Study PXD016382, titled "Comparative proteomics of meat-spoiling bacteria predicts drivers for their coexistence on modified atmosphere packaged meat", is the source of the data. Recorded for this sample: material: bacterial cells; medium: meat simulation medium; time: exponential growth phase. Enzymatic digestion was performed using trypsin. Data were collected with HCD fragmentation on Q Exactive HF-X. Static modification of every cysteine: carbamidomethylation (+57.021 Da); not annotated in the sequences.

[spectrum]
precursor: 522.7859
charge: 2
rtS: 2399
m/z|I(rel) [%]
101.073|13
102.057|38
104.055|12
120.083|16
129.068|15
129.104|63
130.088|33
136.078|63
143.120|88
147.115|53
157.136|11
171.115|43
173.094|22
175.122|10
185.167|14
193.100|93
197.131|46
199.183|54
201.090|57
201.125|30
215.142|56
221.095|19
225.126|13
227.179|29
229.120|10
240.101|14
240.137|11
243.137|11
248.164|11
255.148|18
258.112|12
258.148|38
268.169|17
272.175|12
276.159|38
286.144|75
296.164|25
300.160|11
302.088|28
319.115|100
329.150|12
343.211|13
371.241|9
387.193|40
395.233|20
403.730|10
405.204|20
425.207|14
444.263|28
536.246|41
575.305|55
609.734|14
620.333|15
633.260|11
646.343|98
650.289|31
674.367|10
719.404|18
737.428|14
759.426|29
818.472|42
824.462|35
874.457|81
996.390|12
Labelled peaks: imm(M) = 104.055; a(2) = 143.120; b(2) = 171.115; y(1) = 175.122; y(2)-NH3 = 255.148; a(3) = 258.148; y(2) = 272.175; b(3) = 286.144; internal-DIA = 300.160; y(3) = 343.211; y(4) = 444.263; y(5) = 575.305; y(6) = 646.343; y(7) = 759.426; y(8) = 874.457
Best hit: AVDIAMTAPR
Confidence: 99%
Mods: none
Elemental formula: C44H77N13O14S
Calculated mass: 1043.5434 Da
Protein: 2-succinyl-5-enolpyruvyl-6-hydroxy-3-cyclohexene-1-carboxylate synthase (menD, A0A7Z8CZF7)
Residues: 157-166
Protein's organism: Carnobacterium divergens
Stretches of unproven order: A1-V2